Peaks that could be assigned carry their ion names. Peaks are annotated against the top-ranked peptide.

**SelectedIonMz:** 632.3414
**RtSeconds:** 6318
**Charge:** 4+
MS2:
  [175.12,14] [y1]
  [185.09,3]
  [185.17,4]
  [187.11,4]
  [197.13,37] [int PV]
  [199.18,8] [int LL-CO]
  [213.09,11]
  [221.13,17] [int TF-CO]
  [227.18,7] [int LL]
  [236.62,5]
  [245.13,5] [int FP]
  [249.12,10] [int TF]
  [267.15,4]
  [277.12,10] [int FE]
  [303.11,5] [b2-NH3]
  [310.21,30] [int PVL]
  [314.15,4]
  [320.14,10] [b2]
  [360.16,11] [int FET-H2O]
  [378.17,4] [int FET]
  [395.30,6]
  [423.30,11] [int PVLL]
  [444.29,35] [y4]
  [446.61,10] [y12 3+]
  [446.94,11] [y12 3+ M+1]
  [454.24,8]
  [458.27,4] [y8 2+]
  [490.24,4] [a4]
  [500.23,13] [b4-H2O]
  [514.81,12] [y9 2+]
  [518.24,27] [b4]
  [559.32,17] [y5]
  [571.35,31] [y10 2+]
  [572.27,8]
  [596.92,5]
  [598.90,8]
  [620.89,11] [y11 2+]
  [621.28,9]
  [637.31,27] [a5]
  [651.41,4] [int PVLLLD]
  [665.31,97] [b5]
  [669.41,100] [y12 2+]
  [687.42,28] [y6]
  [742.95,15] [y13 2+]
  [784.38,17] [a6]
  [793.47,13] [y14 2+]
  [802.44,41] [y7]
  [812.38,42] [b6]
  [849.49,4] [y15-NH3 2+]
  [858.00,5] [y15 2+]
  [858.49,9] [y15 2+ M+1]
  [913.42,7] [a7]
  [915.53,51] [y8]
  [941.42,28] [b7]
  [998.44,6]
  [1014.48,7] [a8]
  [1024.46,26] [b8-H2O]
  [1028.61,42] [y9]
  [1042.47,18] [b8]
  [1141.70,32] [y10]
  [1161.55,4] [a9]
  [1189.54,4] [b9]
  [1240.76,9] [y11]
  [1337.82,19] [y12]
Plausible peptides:
  RM(diox)PTFFETFPVLLLDKDGIVR: 90%
Intensity explained: 92%
Backbone bonds with an ion: 16 of 20
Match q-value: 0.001
Species: Chlamydomonas reinhardtii
Residues whose order the peaks leave open: R1-M2, P3-T4, G18-V20

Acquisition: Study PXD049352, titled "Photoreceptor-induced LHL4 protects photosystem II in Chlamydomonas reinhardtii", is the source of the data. Derived from Chlamydomonas reinhardtii. The digest was prepared with trypsin. Measurements were performed with Orbitrap Exploris 480 as the instrument.